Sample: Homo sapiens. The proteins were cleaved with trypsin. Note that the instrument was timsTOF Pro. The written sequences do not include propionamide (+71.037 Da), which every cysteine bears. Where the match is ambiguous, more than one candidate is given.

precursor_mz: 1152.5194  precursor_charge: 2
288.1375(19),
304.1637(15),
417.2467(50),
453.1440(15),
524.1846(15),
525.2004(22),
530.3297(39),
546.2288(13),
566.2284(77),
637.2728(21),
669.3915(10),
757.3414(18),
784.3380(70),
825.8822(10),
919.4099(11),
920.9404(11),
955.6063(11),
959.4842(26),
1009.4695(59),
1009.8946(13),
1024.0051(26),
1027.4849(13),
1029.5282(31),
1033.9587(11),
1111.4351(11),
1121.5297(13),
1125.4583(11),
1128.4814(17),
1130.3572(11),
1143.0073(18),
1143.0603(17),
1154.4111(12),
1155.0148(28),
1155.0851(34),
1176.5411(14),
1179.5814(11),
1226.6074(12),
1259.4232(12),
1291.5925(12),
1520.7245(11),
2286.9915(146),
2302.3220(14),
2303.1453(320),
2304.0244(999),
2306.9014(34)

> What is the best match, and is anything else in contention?
LCYDAFTENM[Oxidation]AGENQLLER
Est. probability: 99%

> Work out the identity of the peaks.
y2 +ER	304.1637
y3 +L	417.2467
y4 +L	530.3297
y9	1029.5282
y13	1520.7245
b2 +LC	288.1375
b4 +YD	566.2284
b5 +A	637.2728
b6 +F	784.3380
b9 +TEN	1128.4814
y14-NH3++	825.8822
b9-NH3	1111.4351
precursor	2304.0244

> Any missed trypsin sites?
None present.

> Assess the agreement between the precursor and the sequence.
Against the calculated m/z of 1152.5172, the error is +1.9 ppm.